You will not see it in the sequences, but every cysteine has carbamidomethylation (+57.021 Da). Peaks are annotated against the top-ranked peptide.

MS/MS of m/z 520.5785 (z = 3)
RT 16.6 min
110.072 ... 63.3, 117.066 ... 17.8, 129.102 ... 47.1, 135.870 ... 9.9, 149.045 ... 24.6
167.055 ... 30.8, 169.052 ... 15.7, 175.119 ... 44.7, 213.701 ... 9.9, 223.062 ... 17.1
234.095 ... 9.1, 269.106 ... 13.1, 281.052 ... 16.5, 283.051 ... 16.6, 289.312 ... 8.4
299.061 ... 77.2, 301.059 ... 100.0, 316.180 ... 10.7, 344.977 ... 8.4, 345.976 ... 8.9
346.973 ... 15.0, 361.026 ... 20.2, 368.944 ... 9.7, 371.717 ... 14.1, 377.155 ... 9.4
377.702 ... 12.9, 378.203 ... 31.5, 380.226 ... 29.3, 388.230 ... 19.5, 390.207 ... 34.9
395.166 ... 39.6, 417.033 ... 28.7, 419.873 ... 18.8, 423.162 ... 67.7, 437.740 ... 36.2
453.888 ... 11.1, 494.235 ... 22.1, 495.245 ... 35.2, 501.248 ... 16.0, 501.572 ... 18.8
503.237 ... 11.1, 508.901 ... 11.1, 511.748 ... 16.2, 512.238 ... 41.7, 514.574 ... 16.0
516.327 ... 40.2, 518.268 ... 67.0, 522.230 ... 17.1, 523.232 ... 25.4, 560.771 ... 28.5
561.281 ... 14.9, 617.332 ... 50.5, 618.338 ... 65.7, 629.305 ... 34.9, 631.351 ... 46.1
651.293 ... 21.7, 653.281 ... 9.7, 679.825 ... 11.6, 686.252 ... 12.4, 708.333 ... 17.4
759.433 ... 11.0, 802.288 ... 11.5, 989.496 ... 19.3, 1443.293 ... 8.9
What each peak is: 175.119 (y1); 388.230 (y3); 516.327 (y4); 631.351 (y5); 316.180 (y5++); 759.433 (y6); 380.226 (y6++); 437.740 (y7++); 989.496 (y8); 495.245 (y8++); 560.771 (y9++); 629.305 (y10++); 679.825 (y11++); 708.333 (y12++); 501.572 (y13+++); 686.252 (b7); 371.717 (y6-NH3++); 117.066 (a2); 514.574 (precursor-H2O+++); 110.072 (imm H)
Candidate: GSGTHMN(+0.98)DKDKNVR, confident, 99%
Elemental formula: C61H102N22O24S; Theoretical neutral mass: 1558.7158 Da; Error: -1.4 ppm; Explained intensity: 32%; Bonds covered: 12 of 13; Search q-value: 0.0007; Taxon: Mus musculus; Precursor neutral mass: 1558.714 Da

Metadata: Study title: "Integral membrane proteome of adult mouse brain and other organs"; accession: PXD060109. The sample derives from Mus musculus. Recorded for this sample: genotype: wild type; material: heart; extract: integral membrane fraction (carbonate-extracted); time: adult. The digesting enzyme was trypsin.